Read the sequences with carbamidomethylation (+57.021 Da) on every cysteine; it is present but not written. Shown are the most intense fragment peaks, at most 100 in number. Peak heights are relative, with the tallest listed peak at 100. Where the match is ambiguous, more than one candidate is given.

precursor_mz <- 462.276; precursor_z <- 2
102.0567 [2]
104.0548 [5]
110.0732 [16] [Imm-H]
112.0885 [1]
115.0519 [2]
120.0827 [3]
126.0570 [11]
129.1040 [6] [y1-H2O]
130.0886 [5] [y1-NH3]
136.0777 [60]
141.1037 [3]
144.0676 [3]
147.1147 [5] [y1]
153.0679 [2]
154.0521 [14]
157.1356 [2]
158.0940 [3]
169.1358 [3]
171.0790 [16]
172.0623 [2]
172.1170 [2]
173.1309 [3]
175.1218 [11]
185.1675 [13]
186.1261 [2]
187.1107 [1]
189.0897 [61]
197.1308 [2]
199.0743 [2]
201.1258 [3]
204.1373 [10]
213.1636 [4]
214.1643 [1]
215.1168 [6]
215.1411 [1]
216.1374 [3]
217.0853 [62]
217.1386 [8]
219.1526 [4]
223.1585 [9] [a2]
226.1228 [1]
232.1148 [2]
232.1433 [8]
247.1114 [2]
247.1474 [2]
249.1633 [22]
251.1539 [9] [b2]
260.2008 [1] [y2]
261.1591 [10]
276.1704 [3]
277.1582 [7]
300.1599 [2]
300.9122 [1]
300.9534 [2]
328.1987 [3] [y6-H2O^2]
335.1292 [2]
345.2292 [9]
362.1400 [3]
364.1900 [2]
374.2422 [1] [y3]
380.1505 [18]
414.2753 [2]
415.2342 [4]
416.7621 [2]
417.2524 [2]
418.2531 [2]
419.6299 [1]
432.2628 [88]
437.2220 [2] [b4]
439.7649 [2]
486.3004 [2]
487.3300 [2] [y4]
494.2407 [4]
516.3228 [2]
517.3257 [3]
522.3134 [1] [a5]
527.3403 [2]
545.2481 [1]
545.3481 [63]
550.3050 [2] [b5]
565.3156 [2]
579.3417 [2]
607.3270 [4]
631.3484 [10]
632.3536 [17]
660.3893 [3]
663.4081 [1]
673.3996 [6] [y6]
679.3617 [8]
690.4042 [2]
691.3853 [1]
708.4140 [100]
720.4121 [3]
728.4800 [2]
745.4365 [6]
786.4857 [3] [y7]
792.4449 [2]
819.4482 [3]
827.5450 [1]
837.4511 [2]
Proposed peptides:
  HIADLNLK - 90%
Modifications: none
Theoretical neutral mass: 922.5236 Da
Share of listed intensity explained: 9%
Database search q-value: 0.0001
Protein's organism: Leuconostoc gelidum
Order not shown by the fragments: A3-D4

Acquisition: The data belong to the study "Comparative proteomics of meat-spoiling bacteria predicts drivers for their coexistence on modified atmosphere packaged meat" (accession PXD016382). Recorded for this sample: material: bacterial cells; medium: meat simulation medium; time: exponential growth phase. The peptides come from proteins digested with trypsin. How were the spectra acquired? On Q Exactive HF-X, using HCD.